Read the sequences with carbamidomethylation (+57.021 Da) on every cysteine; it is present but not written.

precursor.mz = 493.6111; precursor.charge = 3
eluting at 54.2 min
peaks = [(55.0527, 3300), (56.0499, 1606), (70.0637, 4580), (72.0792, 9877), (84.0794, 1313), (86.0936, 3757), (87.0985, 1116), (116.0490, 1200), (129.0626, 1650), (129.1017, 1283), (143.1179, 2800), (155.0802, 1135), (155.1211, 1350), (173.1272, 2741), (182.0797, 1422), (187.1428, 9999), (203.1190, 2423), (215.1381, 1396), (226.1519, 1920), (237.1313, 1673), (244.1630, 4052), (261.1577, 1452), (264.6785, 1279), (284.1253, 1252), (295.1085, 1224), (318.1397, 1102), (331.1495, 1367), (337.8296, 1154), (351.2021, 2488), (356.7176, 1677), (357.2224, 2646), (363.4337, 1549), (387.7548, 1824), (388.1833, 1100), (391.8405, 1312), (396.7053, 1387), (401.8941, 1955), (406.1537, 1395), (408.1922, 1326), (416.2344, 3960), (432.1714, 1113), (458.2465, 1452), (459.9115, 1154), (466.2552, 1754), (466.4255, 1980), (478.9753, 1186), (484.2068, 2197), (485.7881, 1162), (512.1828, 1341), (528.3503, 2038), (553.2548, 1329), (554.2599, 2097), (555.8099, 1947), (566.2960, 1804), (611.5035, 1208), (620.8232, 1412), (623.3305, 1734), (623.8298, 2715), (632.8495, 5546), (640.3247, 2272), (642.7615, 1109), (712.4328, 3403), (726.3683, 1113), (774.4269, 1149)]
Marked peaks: Imm-P (70.0637), Imm-V (72.0792), Imm-K-NH3 (84.0794), Imm-L/I (86.0936), y1-H2O (129.1017), a2 (187.1428), b2 (215.1381), y2 (244.1630), y4²⁺ (264.6785), b4-H2O (351.2021), y6²⁺ (356.7176), y4 (528.3503), y10²⁺ (555.8099), y12²⁺ (632.8495), y6 (712.4328)
Top hit: TLPGPVSDPSK[+43.0058]LPK 0.35
Precursor neutral mass: 1477.811 Da

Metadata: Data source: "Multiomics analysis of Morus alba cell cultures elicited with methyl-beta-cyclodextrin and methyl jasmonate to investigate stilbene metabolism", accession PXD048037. The sample derives from Morus alba. Recorded for this sample: material: suspension culture cells; extract: total protein, phenol extraction, tryptic digest. The peptides come from proteins digested with trypsin. Run on 6550 iFunnel Q-TOF LC/MS, fragmented with CID.